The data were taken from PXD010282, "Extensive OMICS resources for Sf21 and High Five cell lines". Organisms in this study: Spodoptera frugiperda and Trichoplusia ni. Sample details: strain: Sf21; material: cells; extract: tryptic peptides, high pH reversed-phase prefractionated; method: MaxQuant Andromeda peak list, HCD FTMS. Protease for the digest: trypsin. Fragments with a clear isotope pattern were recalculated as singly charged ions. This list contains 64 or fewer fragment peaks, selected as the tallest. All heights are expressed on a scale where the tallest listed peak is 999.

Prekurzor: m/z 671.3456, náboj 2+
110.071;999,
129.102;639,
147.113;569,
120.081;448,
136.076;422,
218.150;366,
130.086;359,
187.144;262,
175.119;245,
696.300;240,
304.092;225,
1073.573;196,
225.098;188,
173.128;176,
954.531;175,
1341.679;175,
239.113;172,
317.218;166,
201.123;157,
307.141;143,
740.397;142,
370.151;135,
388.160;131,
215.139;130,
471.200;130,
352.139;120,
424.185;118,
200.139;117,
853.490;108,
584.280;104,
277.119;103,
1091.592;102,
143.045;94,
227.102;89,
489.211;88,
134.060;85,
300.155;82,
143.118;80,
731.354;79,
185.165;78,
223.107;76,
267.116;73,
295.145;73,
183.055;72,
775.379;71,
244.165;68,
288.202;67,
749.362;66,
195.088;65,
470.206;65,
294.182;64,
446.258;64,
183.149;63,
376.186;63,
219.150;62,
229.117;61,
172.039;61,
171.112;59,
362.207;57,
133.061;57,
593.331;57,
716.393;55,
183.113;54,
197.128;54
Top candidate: YSHTIFFEVAK (prob. 99%)
PTMs: none
Backbone bonds with an ion: 9 of 10
Order not shown by the fragments: Y1-S2
Assignments: 110.071 immonium H, 129.102 y1-H2O, 147.113 y1, 120.081 immonium F, 136.076 immonium Y, 218.150 y2, 130.086 y1-NH3, 187.144 int(TI-CO), 1073.573 y9-H2O, 225.098 int(SH), 954.531 y8, 1341.679 precursor, 239.113 int(HT), 317.218 y3, 201.123 y2-NH3, 740.397 y6, 370.151 b3-H2O, 388.160 b3, 215.139 int(TI), 471.200 b4-H2O, 424.185 int(FFE), 200.139 y2-H2O, 853.490 y7, 584.280 b5-H2O, 277.119 int(FE), 1091.592 y9, 489.211 b4, 300.155 int(EVA), 143.118 int(VA-CO), 731.354 b6-H2O, 223.107 a2, 295.145 int(FF), 749.362 b6, 446.258 y4, 376.186 int(FEV), 219.150 y2 isotope, 229.117 int(EV), 171.112 int(VA), 362.207 int(TIF), 593.331 y5, 197.128 int(TI-H2O)